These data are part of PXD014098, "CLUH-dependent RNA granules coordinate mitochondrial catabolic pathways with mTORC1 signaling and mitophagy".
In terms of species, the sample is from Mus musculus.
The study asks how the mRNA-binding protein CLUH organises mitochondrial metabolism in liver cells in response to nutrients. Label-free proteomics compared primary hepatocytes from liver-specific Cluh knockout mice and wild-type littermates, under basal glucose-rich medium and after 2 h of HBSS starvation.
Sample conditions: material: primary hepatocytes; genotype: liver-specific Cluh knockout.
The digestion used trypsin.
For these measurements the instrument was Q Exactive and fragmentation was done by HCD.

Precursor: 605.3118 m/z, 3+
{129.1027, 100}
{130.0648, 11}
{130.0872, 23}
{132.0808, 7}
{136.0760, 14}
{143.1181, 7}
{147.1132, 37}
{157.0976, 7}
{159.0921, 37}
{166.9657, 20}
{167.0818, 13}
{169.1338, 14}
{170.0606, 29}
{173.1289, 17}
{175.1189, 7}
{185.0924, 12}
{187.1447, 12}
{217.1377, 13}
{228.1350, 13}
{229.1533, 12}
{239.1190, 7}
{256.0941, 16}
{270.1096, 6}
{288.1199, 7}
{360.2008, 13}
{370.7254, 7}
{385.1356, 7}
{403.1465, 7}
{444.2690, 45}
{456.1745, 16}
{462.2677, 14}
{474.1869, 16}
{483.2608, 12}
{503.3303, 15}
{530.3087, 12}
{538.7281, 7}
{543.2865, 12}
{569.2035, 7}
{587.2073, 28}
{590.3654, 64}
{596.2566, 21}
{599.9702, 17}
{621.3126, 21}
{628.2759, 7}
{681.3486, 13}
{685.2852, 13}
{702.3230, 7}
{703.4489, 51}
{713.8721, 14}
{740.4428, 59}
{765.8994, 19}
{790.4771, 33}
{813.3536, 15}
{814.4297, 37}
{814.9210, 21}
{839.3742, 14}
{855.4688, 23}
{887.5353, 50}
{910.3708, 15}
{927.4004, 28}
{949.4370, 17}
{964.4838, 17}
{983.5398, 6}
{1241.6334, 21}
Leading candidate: WPSQEGQNPSLSSIRK
Confidence: secure
Next best: -
PTMs: none
Calculated monoisotopic mass: 1812.9119 Da
Share of listed intensity explained: 49%
Backbone bonds with an ion: 11 of 15
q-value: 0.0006
Organism: Mus musculus
Neutral mass: 1812.914 Da
Order not fixed by the main ion series: S3-E5, S13-R15
Identified fragments:
* 129.1027 = y(1)-H2O
* 130.0872 = y(1)-NH3
* 147.1132 = y(1)
* 159.0921 = immonium W
* 444.2690 = y(8)(2+)
* 503.3303 = y(4)
* 543.2865 = y(15)(3+)
* 590.3654 = y(5)
* 628.2759 = b(5)
* 685.2852 = b(6)
* 703.4489 = y(6)
* 713.8721 = y(13)-NH3(2+)
* 765.8994 = y(14)(2+)
* 790.4771 = y(7)
* 813.3536 = b(7)
* 814.4297 = y(15)(2+)
* 887.5353 = y(8)
* 910.3708 = b(8)-NH3
* 927.4004 = b(8)